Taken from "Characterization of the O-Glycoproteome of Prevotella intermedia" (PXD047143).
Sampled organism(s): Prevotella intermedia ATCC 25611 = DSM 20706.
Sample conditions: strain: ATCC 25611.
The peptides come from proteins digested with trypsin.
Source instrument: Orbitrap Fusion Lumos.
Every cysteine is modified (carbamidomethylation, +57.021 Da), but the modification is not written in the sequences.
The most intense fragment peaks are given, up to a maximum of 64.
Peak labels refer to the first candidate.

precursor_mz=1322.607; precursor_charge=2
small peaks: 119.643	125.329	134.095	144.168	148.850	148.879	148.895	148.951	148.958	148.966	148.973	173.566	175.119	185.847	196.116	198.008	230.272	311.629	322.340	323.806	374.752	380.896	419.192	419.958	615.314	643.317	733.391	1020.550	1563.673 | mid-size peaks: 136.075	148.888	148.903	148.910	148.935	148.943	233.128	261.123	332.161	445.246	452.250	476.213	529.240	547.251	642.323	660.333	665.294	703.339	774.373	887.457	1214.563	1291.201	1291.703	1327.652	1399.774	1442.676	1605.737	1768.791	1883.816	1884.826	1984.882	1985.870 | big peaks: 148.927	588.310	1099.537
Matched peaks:
ion	m/z
y1	175.12
y5	588.31
y6	703.34
y7	774.37
y8	887.46
y10	1099.54
y11	1214.56
y12	1327.65
y13	1442.68
y14	1605.74
y15	1768.79
y16	1883.82
y17	1984.88
b5	476.21
b6	547.25
b7	660.33
b6-H2O	529.24
b7-H2O	642.32
int PY-CO	233.13
int PY	261.12
int PYA	332.16
int SPYA	419.19
int PYAI	445.25
imm(Y)	136.08
y16 isotope	1884.83
y17 isotope	1985.87
Possible sequences:
* AGSPYAITDYYDIDPDIADNVAER: 0.99
PTMs: none
Chemical formula: C116H170N28O43
Calculated monoisotopic mass: 2643.1977 Da
Matched intensity: 66%
Backbone bonds with an ion: 15 of 23
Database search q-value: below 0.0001
Measured neutral mass: 2643.199 Da
Residues whose order the peaks leave open: A1-Y5, P15-D16, N20-E23